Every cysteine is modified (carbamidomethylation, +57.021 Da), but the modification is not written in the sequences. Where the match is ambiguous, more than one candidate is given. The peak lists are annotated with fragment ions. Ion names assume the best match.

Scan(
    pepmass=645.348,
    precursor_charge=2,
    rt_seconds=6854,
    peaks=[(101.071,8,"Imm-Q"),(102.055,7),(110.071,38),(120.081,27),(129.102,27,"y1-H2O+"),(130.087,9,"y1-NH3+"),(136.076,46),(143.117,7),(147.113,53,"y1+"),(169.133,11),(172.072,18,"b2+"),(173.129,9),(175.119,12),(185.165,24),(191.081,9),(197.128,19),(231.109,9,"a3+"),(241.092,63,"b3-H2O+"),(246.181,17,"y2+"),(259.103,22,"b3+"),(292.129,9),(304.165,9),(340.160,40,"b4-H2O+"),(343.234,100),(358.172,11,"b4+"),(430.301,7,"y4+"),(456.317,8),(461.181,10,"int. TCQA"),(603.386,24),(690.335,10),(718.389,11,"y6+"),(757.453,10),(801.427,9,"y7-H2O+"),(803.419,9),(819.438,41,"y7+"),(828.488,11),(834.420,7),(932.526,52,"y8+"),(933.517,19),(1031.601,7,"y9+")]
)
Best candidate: (+43.01)-AGSVLTCQAIVK
Conf.: 85%
Modifications: carbamylation on the N-terminus
Molecular formula: C54H96N16O18S
Share of listed intensity explained: 49%
Cleavages seen: 8 of 11
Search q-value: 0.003
Observed mass: 1288.681 Da
Order taken from the database: A1-G2, C7-Q8, A9-I10

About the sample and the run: The digest was prepared with trypsin. Instrument = Q Exactive.